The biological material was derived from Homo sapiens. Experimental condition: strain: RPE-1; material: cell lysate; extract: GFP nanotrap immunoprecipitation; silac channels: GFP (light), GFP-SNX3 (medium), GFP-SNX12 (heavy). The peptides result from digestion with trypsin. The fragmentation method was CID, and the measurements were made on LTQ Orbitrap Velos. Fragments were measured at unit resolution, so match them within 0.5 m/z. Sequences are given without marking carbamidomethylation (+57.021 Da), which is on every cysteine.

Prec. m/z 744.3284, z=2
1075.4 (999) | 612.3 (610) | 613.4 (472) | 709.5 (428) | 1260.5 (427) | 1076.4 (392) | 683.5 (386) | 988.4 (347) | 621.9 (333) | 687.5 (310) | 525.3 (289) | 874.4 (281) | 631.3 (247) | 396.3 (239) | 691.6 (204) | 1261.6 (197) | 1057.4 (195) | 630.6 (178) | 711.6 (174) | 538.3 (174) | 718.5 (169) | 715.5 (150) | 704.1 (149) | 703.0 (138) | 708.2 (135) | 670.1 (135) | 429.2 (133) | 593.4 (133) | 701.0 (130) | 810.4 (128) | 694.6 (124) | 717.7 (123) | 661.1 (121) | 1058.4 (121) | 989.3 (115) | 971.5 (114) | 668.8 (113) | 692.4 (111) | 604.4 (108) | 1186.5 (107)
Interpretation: NLGQSNM[Oxidation]DSENTR[Label:13C(6)] (confident, 99%)
Molecular formula: C49[13C]6H92N20O26S | Theoretical neutral mass: 1486.6414 Da | Precursor error: +0.6 ppm | Backbone bonds with an ion: 8 of 12 | Protein: Serine-protein kinase ATM (ATM, Q13315) | Protein's organism: Homo sapiens | Measured neutral mass: 1486.642 Da | Residues the ladder does not order: G3-Q4, M7-D8, N11-R13
Peak annotations:
- y3, 396.3
- y4, 525.3
- y5, 612.3
- y7, 874.4
- y8, 988.4
- y9, 1075.4
- y9 2+, 538.3
- y11, 1260.5
- y12 2+, 687.5
- y8-NH3, 971.5
- y9-H2O, 1057.4
- y10-NH3, 1186.5
- y11-H2O 2+, 621.9
- y8 13C, 989.3
- y9 13C, 1076.4
- y11 13C, 1261.6